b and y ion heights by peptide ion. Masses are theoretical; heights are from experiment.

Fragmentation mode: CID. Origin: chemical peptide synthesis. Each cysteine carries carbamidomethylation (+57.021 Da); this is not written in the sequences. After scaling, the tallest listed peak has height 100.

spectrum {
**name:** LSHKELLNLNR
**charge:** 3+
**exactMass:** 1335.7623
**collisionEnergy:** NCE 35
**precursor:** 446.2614
# mz	Relative intensity	label
145.0846	1	y2^2
175.1190	2	y1
201.1234	9	b2
258.6481	2	y4^2
289.1619	18	y2
298.1635	2	b5^2
315.1901	3	y5^2
338.1823	4	b3
354.7056	14	b6^2
371.7321	2	y6^2
402.2459	57	y3
411.2476	52	b7^2
436.2534	2	y7^2
466.2773	2	b4
468.2691	7	b8^2
500.3009	28	y8^2
516.2889	72	y4
524.8111	5	b9^2
568.8304	100	y9^2
581.8326	2	b10^2
595.3198	8	b5
612.3464	35	y10^2
629.3729	9	y5
708.4039	9	b6
742.4570	3	y6
821.4880	5	b7
871.4996	5	y7
935.5309	1	b8
999.5945	1	y8
1048.6150	1	b9
}

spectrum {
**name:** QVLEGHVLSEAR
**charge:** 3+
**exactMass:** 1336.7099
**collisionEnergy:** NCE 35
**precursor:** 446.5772
# mz	Relative intensity	label
175.1190	1	y1
188.1030	1	y3^2
228.1343	4	b2
231.6190	1	y4^2
246.1561	19	y2
288.1610	1	y5^2
332.6743	1	b6^2
337.6952	1	y6^2
341.2183	1	b3
375.1987	4	y3
382.2085	3	b7^2
406.2247	1	y7^2
434.7354	100	y8^2
438.7505	1	b8^2
462.2307	24	y4
470.2609	2	b4
482.2665	1	b9^2
499.2567	74	y9^2
546.7878	3	b10^2
555.7988	39	y10^2
575.3148	19	y5
582.3064	1	b11^2
605.3329	2	y11^2
664.3413	1	b6
674.3832	5	y6
763.4097	1	b7
868.4636	1	y8
876.4938	1	b8
}

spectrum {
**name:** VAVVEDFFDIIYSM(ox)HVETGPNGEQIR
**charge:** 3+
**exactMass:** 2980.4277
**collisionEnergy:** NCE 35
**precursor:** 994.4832
# mz	Relative intensity	label
288.2030	1	y2
369.2496	4	b4
407.2143	4	y7^2
416.2616	2	y3
435.7250	2	y8^2
498.2922	4	b5
545.3042	4	y4
550.7702	2	y10^2
600.3044	5	y11^2
602.3256	8	y5
613.3192	6	b6
668.8339	11	y12^2
716.3686	9	y6
742.3516	11	y13^2
760.3876	9	b7
785.8676	21	y14^2
813.4213	13	y7
867.3992	43	y15^2
870.4428	12	y8
891.9240	14	b15^2
907.4560	18	b8
923.9412	17	y16^2
941.4582	19	b16^2
971.4905	24	y9
1005.9795	5	b17^2
1022.4829	7	b9
1037.9967	45	y18^2
1056.5033	3	b18^2
1100.5331	6	y10
1111.5310	45	y19^2
1133.5404	2	b20^2
1135.5670	13	b10
1185.0652	36	y20^2
1190.5619	6	b21^2
1199.6014	6	y11
1248.6511	12	b11
1283.5940	4	b23^2
1307.1000	100	y22^2
1336.6604	3	y12
1347.6233	7	b24^2
1411.7144	5	b12
1441.6869	6	y25^2
1483.6958	2	y13
1498.7465	1	b13
1570.7278	1	y14
1645.7819	3	b14
1733.7911	1	y15
}

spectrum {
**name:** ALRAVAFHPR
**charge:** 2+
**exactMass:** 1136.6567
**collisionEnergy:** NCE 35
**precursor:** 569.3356
# mz	Relative intensity	label
175.1190	14	y1
185.1284	7	b2
256.1712	3	b5^2
272.1717	33	y2
291.6897	5	b6^2
314.1717	4	y5^2
341.2296	26	b3
365.2239	2	b7^2
399.2245	9	y7^2
409.2306	17	y3
412.2667	9	b4
433.7534	32	b8^2
477.2750	17	y8^2
482.2798	21	b9^2
511.3351	12	b5
556.2991	20	y4
582.3722	6	b6
627.3362	40	y5
726.4045	33	y6
729.4406	30	b7
797.4417	75	y7
866.4995	100	b8
953.5428	1	y8
963.5523	12	b9
1066.6268	1	y9
}

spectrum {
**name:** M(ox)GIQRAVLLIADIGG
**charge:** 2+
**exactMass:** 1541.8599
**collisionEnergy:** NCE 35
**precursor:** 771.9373
# mz	Relative intensity	label
246.1448	1	y3
318.1482	1	b3
361.1718	1	y4
432.2089	9	y5
443.2524	2	b8^2
446.2068	1	b4
499.7944	19	b9^2
545.2930	8	y6
549.3375	1	y11^2
556.3364	39	b10^2
591.8550	10	b11^2
602.3079	1	b5
613.3668	1	y12^2
649.3685	100	b12^2
658.3770	6	y7
673.3450	3	b6
698.4196	4	y14^2
705.9105	13	b13^2
734.4213	12	b14^2
771.4611	1	y8
772.4134	1	b7
870.5295	1	y9
885.4975	11	b8
941.5666	1	y10
998.5815	25	b9
1097.6677	1	y11
1111.6656	33	b10
1182.7028	5	b11
1225.7263	1	y12
1297.7296	4	b12
1338.8103	1	y13
1395.8318	1	y14
}

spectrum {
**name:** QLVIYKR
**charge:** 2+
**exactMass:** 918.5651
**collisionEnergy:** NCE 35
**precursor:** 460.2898
# mz	Relative intensity	label
175.1190	19	y1
242.1499	26	b2
290.1843	4	y4^2
303.2139	11	y2
339.7185	12	y5^2
341.2183	29	b3
396.2605	7	y6^2
454.3024	5	b4
466.2773	39	y3
579.3613	60	y4
617.3657	4	b5
678.4297	100	y5
745.4607	3	b6
791.5138	2	y6
}

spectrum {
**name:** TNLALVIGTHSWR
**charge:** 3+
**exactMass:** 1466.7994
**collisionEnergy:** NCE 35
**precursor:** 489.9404
# mz	Relative intensity	label
175.1190	1	y1
181.1028	1	y2^2
216.0979	22	b2
224.6188	1	y3^2
293.1483	1	y4^2
329.1819	12	b3
343.6721	1	y5^2
361.1983	1	y2
372.1828	6	y6^2
400.2191	5	b4
428.7249	14	y7^2
448.2303	2	y3
478.2591	34	y8^2
510.7955	1	b10^2
513.3031	2	b5
554.3115	1	b11^2
570.3196	100	y10^2
585.2892	1	y4
612.3715	1	b6
647.3511	1	b12^2
683.8831	9	y12^2
686.3369	1	y5
725.4556	1	b7
743.3583	3	y6
782.4771	1	b8
856.4424	2	y7
883.5247	1	b9
955.5108	1	y8
1020.5837	1	b10
1068.5948	1	y9
}

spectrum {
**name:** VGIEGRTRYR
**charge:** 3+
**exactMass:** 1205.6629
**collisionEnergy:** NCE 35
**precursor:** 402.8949
# mz	Relative intensity	label
157.0972	3	b2
175.1190	2	y1
247.6453	1	y3^2
270.1812	5	b3
298.1692	2	y4^2
306.6768	1	b6^2
338.1823	2	y2
357.2007	1	b7^2
376.2197	1	y5^2
435.2512	3	b8^2
456.2453	1	b5
469.2518	11	y7^2
516.7829	13	b9^2
525.7938	19	y8^2
554.3045	100	y9^2
595.3311	3	y4
612.3464	1	b6
713.3940	1	b7
}

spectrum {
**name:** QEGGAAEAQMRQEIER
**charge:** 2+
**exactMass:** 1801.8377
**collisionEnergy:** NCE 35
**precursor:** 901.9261
# mz	Relative intensity	label
258.1085	1	b2
304.1616	1	y2
315.1299	2	b3
372.1514	2	b4
417.2456	8	y3
443.1885	1	b5
514.2256	3	b6
545.2771	2	y8^2
546.2882	5	y4
565.2564	1	b11^2
580.7957	28	y9^2
629.2856	3	b12^2
643.2682	3	b7
645.3170	2	y10^2
674.3468	15	y5
680.8355	3	y11^2
714.3053	3	b8
716.3541	5	y12^2
744.8648	5	y13^2
750.3490	2	b14^2
773.3755	100	y14^2
830.4479	3	y6
842.3639	5	b9
961.4884	1	y7
973.4044	2	b10
1089.5470	1	y8
1129.5055	5	b11
1160.5841	11	y9
1257.5641	4	b12
1360.6638	1	y11
1386.6067	10	b13
1499.6907	2	b14
1545.7438	1	y14
1628.7333	18	b15
1674.7864	1	y15
}

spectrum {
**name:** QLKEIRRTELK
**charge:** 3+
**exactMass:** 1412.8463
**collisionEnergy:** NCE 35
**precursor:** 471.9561
# mz	Relative intensity	label
147.1128	2	y1
195.1234	1	y3^2
242.1499	3	b2
250.1474	1	b4^2
260.1969	21	y2
370.2449	1	b3
401.7483	1	y6^2
458.2903	100	y7^2
462.7905	3	b7^2
490.2871	1	y4
499.2875	9	b4
513.3143	1	b8^2
522.8116	3	y8^2
577.8356	13	b9^2
586.8591	9	y9^2
612.3715	3	b5
634.3777	10	b10^2
643.4012	20	y10^2
646.3882	1	y5
768.4727	1	b6
924.5737	1	b7
}

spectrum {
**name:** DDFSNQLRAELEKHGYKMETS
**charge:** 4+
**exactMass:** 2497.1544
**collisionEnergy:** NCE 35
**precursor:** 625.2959
# mz	Relative intensity	label
207.0975	2	y2
231.0612	11	b2
298.1414	1	y5^2
318.1446	1	y8^3
336.1401	1	y3
360.8429	1	y9^3
378.1296	5	b3
403.8571	1	y10^3
408.1838	1	y7^2
465.1616	3	b4
467.1806	1	y4
476.7133	18	y8^2
484.5660	2	y12^3
508.2451	2	y13^3
516.2547	2	b13^3
524.2463	3	b9^2
540.7607	19	y9^2
579.2045	4	b5
580.9482	5	b15^3
588.7676	9	b10^2
595.2756	6	y5
597.9734	52	y15^3
635.3026	2	b16^3
640.6597	5	y16^3
661.8241	12	y11^2
678.6740	69	y17^3
707.6846	87	y18^3
709.8309	8	b12^2
726.3454	5	y12^2
756.7075	100	y19^3
761.8640	18	y13^2
764.6953	4	b19^3
773.8784	4	b13^2
815.3604	10	y7
820.3472	6	b7
842.4079	2	b14^2
896.4565	1	y15^2
952.4193	3	y8
952.4503	3	b16^2
960.4858	1	y16^2
976.4483	1	b8
1016.4978	1	b17^2
1017.5073	1	y17^2
1047.4854	23	b9
1080.5143	1	y9
1146.5393	1	b19^2
1176.5280	1	b10
1209.5569	1	y10
1289.6121	1	b11
1418.6547	1	b12
}